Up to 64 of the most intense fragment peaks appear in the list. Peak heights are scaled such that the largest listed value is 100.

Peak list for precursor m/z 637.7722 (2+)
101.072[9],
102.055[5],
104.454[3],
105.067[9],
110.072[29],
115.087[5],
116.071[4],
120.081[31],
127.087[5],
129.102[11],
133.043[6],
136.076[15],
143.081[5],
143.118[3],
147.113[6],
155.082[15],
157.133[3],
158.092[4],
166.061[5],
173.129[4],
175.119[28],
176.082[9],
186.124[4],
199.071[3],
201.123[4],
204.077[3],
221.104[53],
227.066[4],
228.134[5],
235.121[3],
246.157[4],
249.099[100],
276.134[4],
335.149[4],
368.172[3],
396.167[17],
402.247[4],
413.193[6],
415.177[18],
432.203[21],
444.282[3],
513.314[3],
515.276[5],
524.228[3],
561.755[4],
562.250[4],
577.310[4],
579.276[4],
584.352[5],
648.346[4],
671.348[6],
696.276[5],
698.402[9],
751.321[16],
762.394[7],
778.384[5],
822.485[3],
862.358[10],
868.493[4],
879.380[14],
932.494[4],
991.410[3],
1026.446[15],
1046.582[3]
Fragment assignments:
175.119 y1 +R
335.149 y2 +C(cam)
432.203 y3 +P
579.276 y4 +F
751.321 y6 +DG
879.380 y7 +Q
1026.446 y8 +F
249.099 b2 +(pyro)-QH
396.167 b3 +F
524.228 b4 +Q
696.276 b6 +DG
158.092 y1-17
415.177 y3-17
562.250 y4-17
862.358 y7-17
221.104 a2
368.172 a3
276.134 int(FQ)
413.193 int(HFQ)
101.072 Imm-Q
110.072 Imm-H
120.081 Imm-F
133.043 Imm-C(cam)
Assignment: (pyro)-QHFQDGFPC(cam)R
Probability correct: 99%
Modified residues: cyclisation to pyroglutamate on the N-terminus and carbamidomethylation on C9; Elemental formula: C56H75N17O16S; Matched intensity: 65%; Cleavages seen: 7 of 9; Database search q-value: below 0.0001; Measured neutral mass: 1273.530 Da; Stretches of unproven order: Q1-H2, D5-G6

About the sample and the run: Taxonomy: Bordetella bronchiseptica. The study examines how Bordetella species cope with copper excess. Bacteria grown in Stainer-Scholte medium with or without 2 mM CuSO4 were analysed by shotgun proteomics of soluble and insoluble fractions to find copper-induced proteins. Recorded for this sample: material: cells; medium: Stainer-Scholte medium. The proteins underwent trypsin digestion. Note that the instrument was Q Exactive.